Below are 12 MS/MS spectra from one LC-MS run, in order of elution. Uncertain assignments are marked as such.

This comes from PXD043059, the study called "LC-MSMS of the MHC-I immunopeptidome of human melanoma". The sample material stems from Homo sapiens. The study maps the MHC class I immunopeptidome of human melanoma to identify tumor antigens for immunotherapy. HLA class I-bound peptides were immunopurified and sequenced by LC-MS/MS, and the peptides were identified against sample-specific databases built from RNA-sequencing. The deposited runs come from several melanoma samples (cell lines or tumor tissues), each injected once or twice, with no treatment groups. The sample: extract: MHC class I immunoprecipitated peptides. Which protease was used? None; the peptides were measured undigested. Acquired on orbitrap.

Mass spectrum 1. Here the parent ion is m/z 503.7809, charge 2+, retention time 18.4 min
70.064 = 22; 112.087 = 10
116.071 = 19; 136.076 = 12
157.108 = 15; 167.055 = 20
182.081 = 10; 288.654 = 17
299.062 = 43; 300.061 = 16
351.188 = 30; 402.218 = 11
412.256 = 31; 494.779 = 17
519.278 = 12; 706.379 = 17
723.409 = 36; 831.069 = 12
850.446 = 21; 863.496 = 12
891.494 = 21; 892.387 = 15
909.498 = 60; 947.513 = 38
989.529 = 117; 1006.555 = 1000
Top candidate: RPQGQRPAP
How sure: probable
Also possible: nothing close
Chemical formula: C42H71N17O12
Monoisotopic mass: 1005.5468 Da
Precursor mass error: +0.4 ppm
Bond coverage: 3 of 8
Peak labels: {"70.064": "Imm-P", "112.087": "Imm-R-NH3", "116.071": "y1", "402.218": "b7-NH3++", "494.779": "parent-H2O++", "706.379": "b6-NH3", "723.409": "b6", "850.446": "y8", "863.496": "a8", "891.494": "b8", "1006.555": "parent"}

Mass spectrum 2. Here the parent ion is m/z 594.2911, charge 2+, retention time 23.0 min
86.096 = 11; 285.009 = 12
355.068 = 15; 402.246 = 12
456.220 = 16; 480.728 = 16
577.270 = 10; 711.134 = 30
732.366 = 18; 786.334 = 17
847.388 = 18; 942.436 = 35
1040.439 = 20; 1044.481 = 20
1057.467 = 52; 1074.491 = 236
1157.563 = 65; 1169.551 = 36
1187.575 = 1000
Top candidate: SPRDNSERNL
How sure: probable
Also possible: nothing close
Chemical formula: C46H78N18O19
Monoisotopic mass: 1186.5691 Da
Precursor mass error: -1.2 ppm
Bond coverage: 4 of 9
Peak labels: {"86.096": "Imm-L/I", "402.246": "y3", "456.220": "b4", "732.366": "y6", "786.334": "b7", "847.388": "y7", "942.436": "b8", "1187.575": "parent"}

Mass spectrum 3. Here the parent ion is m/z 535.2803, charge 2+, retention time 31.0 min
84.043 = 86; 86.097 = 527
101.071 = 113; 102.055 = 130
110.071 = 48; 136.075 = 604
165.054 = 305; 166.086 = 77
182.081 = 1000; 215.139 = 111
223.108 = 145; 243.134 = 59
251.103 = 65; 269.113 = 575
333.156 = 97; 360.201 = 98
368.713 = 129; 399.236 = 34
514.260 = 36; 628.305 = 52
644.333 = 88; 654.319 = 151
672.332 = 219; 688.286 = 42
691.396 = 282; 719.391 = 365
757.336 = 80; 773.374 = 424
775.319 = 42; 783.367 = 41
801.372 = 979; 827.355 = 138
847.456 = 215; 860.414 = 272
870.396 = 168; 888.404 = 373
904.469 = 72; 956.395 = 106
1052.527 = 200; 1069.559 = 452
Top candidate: LQRSPHQGF
How sure: probable
Also possible: nothing close
Chemical formula: C47H72N16O13
Monoisotopic mass: 1068.5465 Da
Precursor mass error: -0.4 ppm
Bond coverage: 3 of 8
Peak labels: {"84.043": "Imm-Q-NH3", "86.097": "Imm-L/I", "101.071": "Imm-Q", "110.071": "Imm-H", "166.086": "y1", "223.108": "y2", "333.156": "y3-H2O", "360.201": "b6++", "691.396": "a6", "719.391": "b6", "847.456": "b7", "904.469": "b8", "1069.559": "parent"}
Likely interfering peptide: IERDGTESY [z=2] - y1 182.081, b2 243.134, y2 269.113, b3 399.236, b4 514.260, b6 672.332, b7 801.372, y7 827.355, b8 888.404, y8 956.395

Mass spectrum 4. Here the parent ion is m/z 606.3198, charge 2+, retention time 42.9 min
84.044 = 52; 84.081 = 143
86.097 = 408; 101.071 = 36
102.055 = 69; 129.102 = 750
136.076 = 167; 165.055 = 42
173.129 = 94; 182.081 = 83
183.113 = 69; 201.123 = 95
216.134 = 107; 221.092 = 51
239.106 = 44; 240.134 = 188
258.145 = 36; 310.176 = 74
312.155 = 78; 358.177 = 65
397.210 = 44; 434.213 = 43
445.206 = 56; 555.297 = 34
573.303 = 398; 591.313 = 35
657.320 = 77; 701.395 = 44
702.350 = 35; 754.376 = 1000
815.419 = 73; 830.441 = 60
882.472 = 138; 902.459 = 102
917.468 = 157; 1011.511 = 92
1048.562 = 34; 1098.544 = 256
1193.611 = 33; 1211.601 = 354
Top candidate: LSEKPPYSKY
How sure: confident
Also possible: nothing close
Chemical formula: C57H86N12O17
Monoisotopic mass: 1210.6234 Da
Precursor mass error: +1.4 ppm
Bond coverage: 8 of 9
Peak labels: {"84.044": "Imm-E-H2O", "84.081": "Imm-K-NH3", "86.097": "Imm-L/I", "102.055": "Imm-E", "136.076": "Imm-Y", "173.129": "a2", "182.081": "y1", "183.113": "b2-H2O", "201.123": "b2", "216.134": "SK internal", "240.134": "EK-H2O internal", "258.145": "EK internal", "310.176": "y2", "312.155": "b3-H2O", "358.177": "PPY internal", "397.210": "y3", "445.206": "PPYS internal", "573.303": "PPYSK internal", "657.320": "y5", "754.376": "y6", "882.472": "y7", "902.459": "b8", "1011.511": "y8", "1098.544": "y9"}

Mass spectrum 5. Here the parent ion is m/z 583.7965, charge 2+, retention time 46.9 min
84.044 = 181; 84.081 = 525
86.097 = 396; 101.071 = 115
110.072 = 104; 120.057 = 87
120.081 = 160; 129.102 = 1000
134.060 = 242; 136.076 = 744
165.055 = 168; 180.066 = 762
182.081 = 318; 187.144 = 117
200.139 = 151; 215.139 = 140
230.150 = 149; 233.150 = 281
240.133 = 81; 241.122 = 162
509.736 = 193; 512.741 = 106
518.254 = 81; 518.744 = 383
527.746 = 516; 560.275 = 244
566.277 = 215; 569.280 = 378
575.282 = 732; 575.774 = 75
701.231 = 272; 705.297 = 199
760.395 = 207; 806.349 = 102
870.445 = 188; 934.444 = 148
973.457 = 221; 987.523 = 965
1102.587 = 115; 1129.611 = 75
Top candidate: KQM(+15.99)WDTKTL
How sure: confident
Also possible: nothing close
Chemical formula: C51H83N13O16S
Monoisotopic mass: 1165.5801 Da
Precursor mass error: -1.5 ppm
Bond coverage: 4 of 8
Peak labels: {"84.044": "Imm-Q-NH3", "84.081": "Imm-K-NH3", "86.097": "Imm-L/I", "101.071": "Imm-Q", "215.139": "y2-H2O", "233.150": "y2", "240.133": "b2-NH3", "509.736": "b8-NH3++", "518.254": "b8++", "575.282": "parent-NH3++", "705.297": "b5", "806.349": "b6", "870.445": "b7-CH4SO", "934.444": "b7"}

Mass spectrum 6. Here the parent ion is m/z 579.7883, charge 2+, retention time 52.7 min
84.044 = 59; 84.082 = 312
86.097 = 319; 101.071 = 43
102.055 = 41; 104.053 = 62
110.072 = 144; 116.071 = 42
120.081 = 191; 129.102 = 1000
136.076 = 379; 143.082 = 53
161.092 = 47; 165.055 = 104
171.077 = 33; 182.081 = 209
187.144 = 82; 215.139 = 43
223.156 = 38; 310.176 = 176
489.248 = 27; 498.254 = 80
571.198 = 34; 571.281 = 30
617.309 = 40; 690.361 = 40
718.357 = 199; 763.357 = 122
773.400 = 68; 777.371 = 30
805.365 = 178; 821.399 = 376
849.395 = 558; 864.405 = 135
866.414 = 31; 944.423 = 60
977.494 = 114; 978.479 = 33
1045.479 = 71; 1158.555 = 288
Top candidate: LTMRDTMKY
How sure: confident
Also possible: nothing close
Chemical formula: C49H83N13O15S2
Monoisotopic mass: 1157.5573 Da
Precursor mass error: +4.1 ppm
Bond coverage: 6 of 8
Peak labels: {"84.082": "Imm-K-NH3", "86.097": "Imm-L/I", "104.053": "Imm-M", "136.076": "Imm-Y", "182.081": "y1", "187.144": "a2", "215.139": "b2", "310.176": "y2", "489.248": "b8++", "617.309": "b5", "690.361": "a6", "718.357": "b6", "821.399": "a7", "849.395": "b7", "944.423": "y7", "977.494": "b8", "1045.479": "y8"}

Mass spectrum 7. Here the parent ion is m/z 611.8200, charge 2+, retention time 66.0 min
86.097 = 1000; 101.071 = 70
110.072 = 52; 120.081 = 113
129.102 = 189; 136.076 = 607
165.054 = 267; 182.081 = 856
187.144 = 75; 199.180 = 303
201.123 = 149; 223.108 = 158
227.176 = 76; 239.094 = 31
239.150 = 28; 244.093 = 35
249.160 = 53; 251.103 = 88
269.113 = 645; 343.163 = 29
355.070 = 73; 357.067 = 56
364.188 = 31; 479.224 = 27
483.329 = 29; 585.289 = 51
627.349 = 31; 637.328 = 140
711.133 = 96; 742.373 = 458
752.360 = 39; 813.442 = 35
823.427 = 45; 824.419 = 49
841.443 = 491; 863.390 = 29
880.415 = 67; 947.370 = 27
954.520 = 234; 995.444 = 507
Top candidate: KQLEQDVLSY
How sure: confident
Also possible: nothing close
Chemical formula: C54H87N13O19
Monoisotopic mass: 1221.6241 Da
Precursor mass error: +1.1 ppm
Bond coverage: 5 of 9
Peak labels: {"86.097": "Imm-L/I", "101.071": "Imm-Q", "136.076": "Imm-Y", "182.081": "y1", "201.123": "LS internal", "239.150": "b2-H2O", "244.093": "QD internal", "251.103": "y2-H2O", "269.113": "y2", "343.163": "QDV internal", "364.188": "y3-H2O", "627.349": "b5", "742.373": "b6", "813.442": "a7", "823.427": "b7-H2O", "824.419": "b7-NH3", "841.443": "b7", "954.520": "b8"}

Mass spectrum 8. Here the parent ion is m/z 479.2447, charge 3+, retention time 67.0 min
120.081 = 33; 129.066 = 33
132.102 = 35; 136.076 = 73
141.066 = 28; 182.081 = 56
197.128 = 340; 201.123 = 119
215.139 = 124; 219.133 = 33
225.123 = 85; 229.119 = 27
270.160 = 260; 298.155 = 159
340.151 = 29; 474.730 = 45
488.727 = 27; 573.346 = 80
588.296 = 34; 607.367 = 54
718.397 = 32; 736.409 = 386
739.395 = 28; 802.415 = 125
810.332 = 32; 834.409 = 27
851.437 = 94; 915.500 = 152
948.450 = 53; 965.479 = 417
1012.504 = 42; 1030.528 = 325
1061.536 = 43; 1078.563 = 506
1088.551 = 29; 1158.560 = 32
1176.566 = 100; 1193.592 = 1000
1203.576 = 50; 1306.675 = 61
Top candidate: ELDLNDERLRY
How sure: confident
Also possible: nothing close
Chemical formula: C61H98N18O22
Monoisotopic mass: 1434.7103 Da
Precursor mass error: +1.4 ppm
Bond coverage: 8 of 10
Peak labels: {"136.076": "Imm-Y", "182.081": "y1", "201.123": "LD-CO internal", "215.139": "a2", "225.123": "b2-H2O", "229.119": "LD internal", "340.151": "b3-H2O", "474.730": "y7-NH3++", "588.296": "y9-H2O++", "607.367": "y4", "718.397": "y5-H2O", "736.409": "y5", "834.409": "y6-NH3", "851.437": "y6", "948.450": "y7-NH3", "965.479": "y7", "1061.536": "y8-NH3", "1078.563": "y8", "1176.566": "y9-NH3", "1193.592": "y9", "1306.675": "y10"}

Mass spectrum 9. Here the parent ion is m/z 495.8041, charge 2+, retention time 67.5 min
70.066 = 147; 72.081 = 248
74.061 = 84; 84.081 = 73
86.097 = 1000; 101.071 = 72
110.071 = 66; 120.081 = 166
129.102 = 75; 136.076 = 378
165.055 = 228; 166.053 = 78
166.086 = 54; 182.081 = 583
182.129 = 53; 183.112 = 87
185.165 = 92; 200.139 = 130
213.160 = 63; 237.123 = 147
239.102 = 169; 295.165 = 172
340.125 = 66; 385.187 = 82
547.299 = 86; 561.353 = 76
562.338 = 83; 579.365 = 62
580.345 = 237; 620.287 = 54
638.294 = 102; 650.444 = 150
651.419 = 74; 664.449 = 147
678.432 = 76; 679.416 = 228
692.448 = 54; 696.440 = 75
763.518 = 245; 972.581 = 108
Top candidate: QVQKIVLY
How sure: likely
Also possible: KKSGPVVLY (unlikely)
Peak labels, assuming the first: {"72.081": "Imm-V", "84.081": "Imm-K-NH3", "86.097": "Imm-L/I", "101.071": "a1", "136.076": "Imm-Y", "182.081": "y1", "185.165": "IV-CO internal", "200.139": "a2", "213.160": "IV internal", "295.165": "y2", "579.365": "b5-H2O", "580.345": "b5-NH3", "678.432": "b6-H2O", "679.416": "b6-NH3", "696.440": "b6"}

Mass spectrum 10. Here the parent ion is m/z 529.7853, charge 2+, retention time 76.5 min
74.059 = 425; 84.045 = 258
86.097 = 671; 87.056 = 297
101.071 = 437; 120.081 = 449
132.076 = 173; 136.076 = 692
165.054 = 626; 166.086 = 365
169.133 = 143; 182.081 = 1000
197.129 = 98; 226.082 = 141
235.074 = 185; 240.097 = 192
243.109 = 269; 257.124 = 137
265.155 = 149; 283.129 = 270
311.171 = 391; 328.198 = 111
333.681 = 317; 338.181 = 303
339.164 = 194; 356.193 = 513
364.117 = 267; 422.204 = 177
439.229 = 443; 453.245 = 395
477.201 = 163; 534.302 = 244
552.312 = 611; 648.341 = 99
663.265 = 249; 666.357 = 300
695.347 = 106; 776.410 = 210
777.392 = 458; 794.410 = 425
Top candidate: QQVPVNQVF
How sure: confident
Also possible: nothing close
Chemical formula: C48H75N13O14
Monoisotopic mass: 1057.5556 Da
Precursor mass error: +0.4 ppm
Bond coverage: 7 of 8
Peak labels: {"84.045": "Imm-Q-NH3", "87.056": "Imm-N", "101.071": "a1", "120.081": "Imm-F", "166.086": "y1", "169.133": "VP-CO internal", "197.129": "VP internal", "240.097": "b2-NH3", "243.109": "NQ internal", "257.124": "b2", "265.155": "y2", "311.171": "PVN internal", "328.198": "a3", "338.181": "b3-H2O", "339.164": "b3-NH3", "356.193": "b3", "439.229": "PVNQ internal", "453.245": "b4", "534.302": "b5-H2O", "552.312": "b5", "648.341": "b6-H2O", "666.357": "b6", "776.410": "b7-H2O", "777.392": "b7-NH3", "794.410": "b7"}

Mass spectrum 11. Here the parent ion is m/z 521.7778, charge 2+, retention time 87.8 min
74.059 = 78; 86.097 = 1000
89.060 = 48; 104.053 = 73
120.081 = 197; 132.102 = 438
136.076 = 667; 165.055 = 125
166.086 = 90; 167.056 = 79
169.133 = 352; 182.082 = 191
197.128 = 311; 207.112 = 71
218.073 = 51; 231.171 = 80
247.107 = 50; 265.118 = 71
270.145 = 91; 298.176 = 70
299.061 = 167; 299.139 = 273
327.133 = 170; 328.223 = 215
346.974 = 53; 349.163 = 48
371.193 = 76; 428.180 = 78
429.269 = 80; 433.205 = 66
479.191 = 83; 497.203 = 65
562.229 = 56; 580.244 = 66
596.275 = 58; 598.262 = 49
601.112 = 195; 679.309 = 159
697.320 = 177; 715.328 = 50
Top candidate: YYTSVTPVL
How sure: confident
Also possible: nothing close
Chemical formula: C50H75N9O15
Monoisotopic mass: 1041.5383 Da
Precursor mass error: +2.7 ppm
Bond coverage: 6 of 8
Peak labels: {"74.059": "Imm-T", "86.097": "Imm-L/I", "132.102": "y1", "136.076": "Imm-Y", "169.133": "PV-CO internal", "197.128": "PV internal", "231.171": "y2", "247.107": "YT-H2O internal", "265.118": "YT internal", "298.176": "VTP internal", "299.139": "a2", "327.133": "b2", "328.223": "y3", "428.180": "b3", "429.269": "y4", "497.203": "b4-H2O", "596.275": "b5-H2O", "697.320": "b6-H2O", "715.328": "b6"}

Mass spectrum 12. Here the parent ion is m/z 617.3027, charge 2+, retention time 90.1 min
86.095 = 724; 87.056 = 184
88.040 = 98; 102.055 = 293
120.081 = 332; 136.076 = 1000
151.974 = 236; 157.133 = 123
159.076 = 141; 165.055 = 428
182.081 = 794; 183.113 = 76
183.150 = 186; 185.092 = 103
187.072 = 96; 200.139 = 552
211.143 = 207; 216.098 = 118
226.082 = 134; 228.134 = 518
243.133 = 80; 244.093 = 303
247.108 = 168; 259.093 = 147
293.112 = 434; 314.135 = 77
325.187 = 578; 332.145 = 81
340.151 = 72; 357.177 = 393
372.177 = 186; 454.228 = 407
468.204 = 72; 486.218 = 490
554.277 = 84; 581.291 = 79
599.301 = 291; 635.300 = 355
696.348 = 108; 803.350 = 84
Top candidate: NLEELPLNEY
How sure: confident
Also possible: nothing close
Chemical formula: C55H84N12O20
Monoisotopic mass: 1232.5925 Da
Precursor mass error: -1.3 ppm
Bond coverage: 6 of 9
Peak labels: {"86.095": "Imm-L/I", "87.056": "a1", "102.055": "Imm-E", "136.076": "Imm-Y", "182.081": "y1", "183.150": "LP-CO internal", "200.139": "a2", "211.143": "LP internal", "216.098": "NE-CO internal", "226.082": "NE-H2O internal", "228.134": "b2", "243.133": "LE internal", "244.093": "NE internal", "259.093": "EE internal", "293.112": "y2-H2O", "325.187": "PLN internal", "340.151": "b3-NH3", "357.177": "b3", "372.177": "LEE internal", "454.228": "PLNE internal", "468.204": "b4-H2O", "486.218": "b4", "581.291": "b5-H2O", "599.301": "b5", "635.300": "y5", "696.348": "b6"}